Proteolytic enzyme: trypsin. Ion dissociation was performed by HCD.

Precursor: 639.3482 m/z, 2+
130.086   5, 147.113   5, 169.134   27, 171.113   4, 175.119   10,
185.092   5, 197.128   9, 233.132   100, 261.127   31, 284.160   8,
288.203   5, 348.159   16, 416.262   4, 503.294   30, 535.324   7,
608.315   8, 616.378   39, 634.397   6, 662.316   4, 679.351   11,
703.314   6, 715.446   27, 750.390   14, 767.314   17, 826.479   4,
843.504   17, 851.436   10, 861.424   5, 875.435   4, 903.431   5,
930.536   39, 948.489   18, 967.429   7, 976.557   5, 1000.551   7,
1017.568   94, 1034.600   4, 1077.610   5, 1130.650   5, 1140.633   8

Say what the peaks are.
y(1)	175.119
b(2)-CH4SO	197.128
a(2)	233.132
b(2)	261.127
b(3)-CH4SO	284.160
y(2)	288.203
b(3)	348.159
y(3)	416.262
y(4)	503.294
y(5)	616.378
b(6)	662.316
y(6)	715.446
y(7)-NH3	826.479
y(7)	843.504
y(8)	930.536
y(9)	1017.568
y(10)	1130.650

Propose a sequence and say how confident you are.
M[+15.9949]ISSQVISQLR
Posterior probability: 99%
Alternative assignments: nothing close
Probable second peptide in the scan: M[+15.9949]RNGYELSPTAAANFTR (3+, m/z 638.98): y(5) 608.315, y(6) 679.351, y(7) 750.390, b(6) 767.314, y(8) 851.436, y(9) 948.489, b(8) 967.429